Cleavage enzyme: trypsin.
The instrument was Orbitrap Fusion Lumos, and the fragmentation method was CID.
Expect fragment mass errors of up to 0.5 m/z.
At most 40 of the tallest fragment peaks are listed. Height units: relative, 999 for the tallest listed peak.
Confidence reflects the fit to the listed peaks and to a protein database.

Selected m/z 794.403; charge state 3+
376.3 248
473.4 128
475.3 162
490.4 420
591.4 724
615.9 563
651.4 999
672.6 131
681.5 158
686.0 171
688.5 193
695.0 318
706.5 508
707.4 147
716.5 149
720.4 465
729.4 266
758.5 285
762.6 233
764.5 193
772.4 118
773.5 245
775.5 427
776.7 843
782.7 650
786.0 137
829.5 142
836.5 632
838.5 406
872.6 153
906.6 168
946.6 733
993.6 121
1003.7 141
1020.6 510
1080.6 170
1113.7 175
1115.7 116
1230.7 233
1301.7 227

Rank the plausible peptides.
[TMT6plex]-SDQM[Oxidation]EPSPLASSLSDTNK[TMT6plex] [0.99]

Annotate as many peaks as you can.
y1 = 376.3; y2-NH3 = 473.4; y2 = 490.4; y3 = 591.4; b9++ = 615.9; b10++ = 651.4; y11-H2O++ = 672.6; y11++ = 681.5; b11-H2O++ = 686.0; y4-H2O = 688.5; b11++ = 695.0; y4 = 706.5; b12-H2O++ = 729.4; y13-H2O++ = 764.5; y13++ = 773.5; y5-H2O = 775.5; b13-H2O++ = 786.0; b5 = 836.5; y6 = 906.6; b16++ = 946.6; y7 = 993.6; b17++ = 1003.7; b7 = 1020.6; y8 = 1080.6; b9 = 1230.7; b10 = 1301.7

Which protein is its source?
Nuclear receptor coactivator 2 (NCOA2, Q15596), residues 649 to 666.

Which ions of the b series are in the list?
b5, b7, b9, b10, b11, b16 and b17.